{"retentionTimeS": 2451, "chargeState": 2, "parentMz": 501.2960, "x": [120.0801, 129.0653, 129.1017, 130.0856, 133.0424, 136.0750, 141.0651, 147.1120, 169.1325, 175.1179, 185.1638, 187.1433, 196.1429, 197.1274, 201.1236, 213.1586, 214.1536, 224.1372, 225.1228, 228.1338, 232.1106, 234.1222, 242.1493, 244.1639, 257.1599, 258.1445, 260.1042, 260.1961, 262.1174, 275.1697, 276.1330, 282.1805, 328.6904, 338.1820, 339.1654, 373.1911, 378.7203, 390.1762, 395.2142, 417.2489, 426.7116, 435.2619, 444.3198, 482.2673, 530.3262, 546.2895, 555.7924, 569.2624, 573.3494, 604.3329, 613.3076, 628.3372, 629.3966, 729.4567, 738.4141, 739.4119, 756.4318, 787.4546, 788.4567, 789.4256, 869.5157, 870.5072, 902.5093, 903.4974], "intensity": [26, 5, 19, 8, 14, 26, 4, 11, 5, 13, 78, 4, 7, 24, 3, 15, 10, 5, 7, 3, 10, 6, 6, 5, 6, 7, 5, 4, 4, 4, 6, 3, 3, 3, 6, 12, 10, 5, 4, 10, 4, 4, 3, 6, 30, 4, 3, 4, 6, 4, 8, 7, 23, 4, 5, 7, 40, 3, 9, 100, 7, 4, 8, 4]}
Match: VIC[Carbamidomethyl]VLLER
How sure: high
Modified residues: carbamidomethylation on C3 | Molecular formula: C44H80N12O12S | Monoisotopic mass: 1000.5739 Da | Intensity explained: 46% | From protein: Protein VAC14 homolog (vacl-14, Q21225) | Residues: 482-489 | Protein's organism: Caenorhabditis elegans | Order not fixed by the main ion series: L6-E7
Peak labels:
imm. C(cam)	133.0424
y_1	175.1179
a_2	185.1638
b_2	213.1586
int. C[Carbamidomethyl]V-CO	232.1106
int. C[Carbamidomethyl]V	260.1042
b_3	373.1911
y_6++	395.2142
y_3	417.2489
y_4	530.3262
y_5	629.3966
y_6	789.4256
y_7	902.5093

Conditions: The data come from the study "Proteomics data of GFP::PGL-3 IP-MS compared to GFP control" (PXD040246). Taxon: Caenorhabditis elegans. Conditions of this sample: material: embryos; treatment: heat stress (26 °C); extract: GFP-Trap immunoprecipitation. For digestion, trypsin was used. Peptides were fragmented with HCD and the spectra were recorded on Orbitrap Exploris 480.